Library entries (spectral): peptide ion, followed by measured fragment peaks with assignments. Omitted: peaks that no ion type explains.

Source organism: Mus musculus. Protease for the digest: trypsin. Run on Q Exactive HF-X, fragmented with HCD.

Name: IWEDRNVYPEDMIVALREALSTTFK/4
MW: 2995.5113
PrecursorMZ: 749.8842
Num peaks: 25
227.102 7 int(PE)
272.176 14 a2
294.181 12 y2
300.171 11 b2
342.130 13 int(PED)
395.230 7 y3
407.694 6 b6^2
457.230 8 b7^2
473.168 7 int(PEDM)
496.278 4 y4
583.312 7 y5
641.009 18 y17^3
668.387 11 y12^2
790.448 17 y14^2
847.960 21 y15^2
885.457 20 a7
899.800 27 y23^3
913.457 60 b7
961.012 100 y17^2
1042.549 9 y18^2
1048.529 11 a8
1076.519 41 b8
1165.659 3 y10
1236.700 6 y11
1335.767 5 y12
Estimated confidence: 99%